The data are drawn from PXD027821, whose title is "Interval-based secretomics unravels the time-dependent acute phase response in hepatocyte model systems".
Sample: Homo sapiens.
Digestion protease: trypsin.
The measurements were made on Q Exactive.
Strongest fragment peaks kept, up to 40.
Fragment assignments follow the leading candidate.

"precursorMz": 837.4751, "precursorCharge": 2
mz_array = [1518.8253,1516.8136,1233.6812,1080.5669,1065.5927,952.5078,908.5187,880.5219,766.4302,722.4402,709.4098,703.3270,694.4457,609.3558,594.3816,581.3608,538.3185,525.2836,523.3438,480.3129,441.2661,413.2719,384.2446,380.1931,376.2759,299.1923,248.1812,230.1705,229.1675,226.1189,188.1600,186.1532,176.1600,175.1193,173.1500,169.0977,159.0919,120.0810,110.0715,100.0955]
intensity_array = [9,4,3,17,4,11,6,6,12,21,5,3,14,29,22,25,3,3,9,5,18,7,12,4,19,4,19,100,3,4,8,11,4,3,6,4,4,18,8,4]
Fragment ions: 376.2759 y1 +K[TMT6plex] | 523.3438 y2 +F | 594.3816 y3 +A | 709.4098 y4 +D | 766.4302 y5 +G | 952.5078 y6 +W | 1065.5927 y7 +L | 1233.6812 y9 +PA | 384.2446 b2 +[TMT6plex]-PG | 441.2661 b3 +G | 538.3185 b4 +P | 609.3558 b5 +A | 722.4402 b6 +L | 908.5187 b7 +W | 1080.5669 b9 +GD | 413.2719 a3 | 581.3608 a5 | 694.4457 a6 | 880.5219 a7 | 169.0977 internal PA | 226.1189 internal GPA | 525.2836 internal PALWG | 120.0810 imm(F) | 159.0919 imm(W) | 230.1705 cleaved tag
Rank 1: [TMT6plex]-PGGPALWGDAFK[TMT6plex]
Match probability: 0.99
Molecular formula: C74[13C]8H122N16[15N]2O19; Share of listed intensity explained: 80%; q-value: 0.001; Source protein: Protein NipSnap homolog 3A (NIPSNAP3A, Q9UFN0); Location: 155-166; Species: Homo sapiens; Order taken from the database: P1-G2